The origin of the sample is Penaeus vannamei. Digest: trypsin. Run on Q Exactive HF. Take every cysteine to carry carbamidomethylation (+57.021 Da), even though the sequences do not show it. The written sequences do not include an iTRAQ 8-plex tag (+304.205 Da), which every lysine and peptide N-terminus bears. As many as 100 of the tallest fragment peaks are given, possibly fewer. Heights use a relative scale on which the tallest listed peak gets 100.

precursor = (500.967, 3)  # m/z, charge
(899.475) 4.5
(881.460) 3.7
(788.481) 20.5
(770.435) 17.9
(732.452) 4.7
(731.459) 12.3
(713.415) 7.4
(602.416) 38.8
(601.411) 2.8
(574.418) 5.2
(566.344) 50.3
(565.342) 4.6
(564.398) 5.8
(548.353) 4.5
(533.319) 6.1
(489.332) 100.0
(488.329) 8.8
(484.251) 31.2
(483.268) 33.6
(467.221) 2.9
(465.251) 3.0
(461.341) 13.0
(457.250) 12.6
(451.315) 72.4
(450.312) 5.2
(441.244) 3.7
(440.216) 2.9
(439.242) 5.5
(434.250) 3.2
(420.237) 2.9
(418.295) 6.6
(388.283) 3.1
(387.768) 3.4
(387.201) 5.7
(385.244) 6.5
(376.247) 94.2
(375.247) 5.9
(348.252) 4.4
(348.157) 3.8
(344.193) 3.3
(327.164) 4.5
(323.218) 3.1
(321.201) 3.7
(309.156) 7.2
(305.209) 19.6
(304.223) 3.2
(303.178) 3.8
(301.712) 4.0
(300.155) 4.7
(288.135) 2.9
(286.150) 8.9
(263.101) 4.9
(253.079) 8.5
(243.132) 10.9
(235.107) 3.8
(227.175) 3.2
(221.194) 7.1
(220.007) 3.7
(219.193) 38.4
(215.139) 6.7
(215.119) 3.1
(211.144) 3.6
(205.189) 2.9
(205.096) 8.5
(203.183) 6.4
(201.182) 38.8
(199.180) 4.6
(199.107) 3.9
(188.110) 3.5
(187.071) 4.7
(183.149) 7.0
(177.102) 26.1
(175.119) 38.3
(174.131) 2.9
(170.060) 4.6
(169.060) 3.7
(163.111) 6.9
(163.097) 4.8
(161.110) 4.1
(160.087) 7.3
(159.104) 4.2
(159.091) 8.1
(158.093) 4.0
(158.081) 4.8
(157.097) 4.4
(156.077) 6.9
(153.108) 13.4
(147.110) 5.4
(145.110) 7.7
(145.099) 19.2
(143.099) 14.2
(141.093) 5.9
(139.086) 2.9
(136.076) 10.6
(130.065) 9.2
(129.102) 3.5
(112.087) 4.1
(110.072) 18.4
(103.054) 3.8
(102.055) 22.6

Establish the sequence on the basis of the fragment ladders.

The neutral mass calculated from the precursor m/z 500.967 and charge 3+ is 1499.879 Da.

y series, reading in from the C-terminus, initial value water plus a proton (19.018):
y1 451.315: +432.297 = K(+304.21)
y2 566.344: +115.029 = D
y3 713.415: +147.071 = F
y4 770.435: +57.020 = G
y5 899.475: +129.040 = E
Gap from the last y ion to MH+: 601.41 = a stretch that the mass alone does not identify

b ladder, starting at 1.007 for a proton, read from the N-terminus:
b1 376.247: +375.240 = A with the terminal +304.21
b2 489.332: +113.085 = L/I
b3 602.416: +113.084 = L/I
b4 731.459: +129.043 = E
b5 788.481: +57.022 = G
Subtract the last b ion from the whole peptide (MH+, less water): 694.39 = a stretch that the mass alone does not identify

The matching peptide is AILEGFDK; 1499.881 Da is its calculated mass. The masses do not tell L from I, so that choice is not read from the ladders.

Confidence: 0.99
Fragment assignments: 102.055 -> E immonium, 300.155 -> LEG internal, 305.209 -> cleaved tag, 348.252 -> a1, 376.247 -> b1, 451.315 -> y1, 461.341 -> a2, 489.332 -> b2, 566.344 -> y2, 574.418 -> a3, 602.416 -> b3, 713.415 -> y3, 731.459 -> b4, 770.435 -> y4, 788.481 -> b5, 881.460 -> y5-18, 899.475 -> y5